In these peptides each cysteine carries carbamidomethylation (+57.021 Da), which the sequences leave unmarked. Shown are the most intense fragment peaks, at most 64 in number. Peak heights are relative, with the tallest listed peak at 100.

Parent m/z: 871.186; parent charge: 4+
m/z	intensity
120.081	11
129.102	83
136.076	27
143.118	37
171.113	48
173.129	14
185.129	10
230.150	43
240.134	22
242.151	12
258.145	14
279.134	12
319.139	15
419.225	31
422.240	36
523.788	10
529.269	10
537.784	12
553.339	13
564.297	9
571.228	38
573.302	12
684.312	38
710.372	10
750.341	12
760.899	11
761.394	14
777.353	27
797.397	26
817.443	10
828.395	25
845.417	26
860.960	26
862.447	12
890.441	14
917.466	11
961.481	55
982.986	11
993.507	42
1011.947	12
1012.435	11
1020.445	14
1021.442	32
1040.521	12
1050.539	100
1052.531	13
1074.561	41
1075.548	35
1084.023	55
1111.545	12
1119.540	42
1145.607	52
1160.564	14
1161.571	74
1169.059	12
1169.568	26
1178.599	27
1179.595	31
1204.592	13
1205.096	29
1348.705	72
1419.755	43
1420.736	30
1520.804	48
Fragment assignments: 319.14 (y(2) +HY), 571.23 (y(4) +HD), 684.31 (y(5) +L), 797.40 (y(6) +L), 993.51 (y(8) +PV), 1050.54 (y(9) +G), 1178.60 (y(10) +Q), 1348.71 (y(12) +GI), 1419.76 (y(13) +A), 710.37 (y(13) 2+), 1520.80 (y(14) +T), 760.90 (y(14) 2+), 817.44 (y(15) 2+ +L), 860.96 (y(16) 2+ +S), 982.99 (y(18) 2+ +DE), 1040.52 (y(19) 2+ +D), 1084.02 (y(20) 2+ +S), 1119.54 (y(21) 2+ +A), 1169.06 (y(22) 2+ +V), 1204.59 (y(23) 2+ +A), 1052.53 (y(30) 3+), 230.15 (b(2) +TK), 961.48 (b(9)), 1074.56 (b(10) +I), 537.78 (b(10) 2+), 1145.61 (b(11) +A), 573.30 (b(11) 2+), 1161.57 (y(10)-NH3), 529.27 (b(10)-NH3 2+), 564.30 (b(11)-H2O 2+), 143.12 (internal-GI-CO), 171.11 (internal-GI), 185.13 (internal-IA), 240.13 (internal-VAS-H2O), 242.15 (internal-IQ), 258.15 (internal-VAS), 120.08 (imm F), 136.08 (imm Y), 1169.57 (y(22) 2+ isotope), 1179.60 (y(10) isotope), 1205.10 (y(23) 2+ isotope)
Candidate peptides:
#1 TKPTTNNFGIAVASDDESLTAGIQGPVLLHDHY, very strong
Modified residues: none
Formula: C153H237N41O52
Monoisotopic mass: 3480.7161 Da
Share of listed intensity explained: 71%
Observed mass: 3480.715 Da
Specificity: one end was not made by the enzyme

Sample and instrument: Digestion of the proteins employed trypsin. Run on Q Exactive, fragmented with HCD.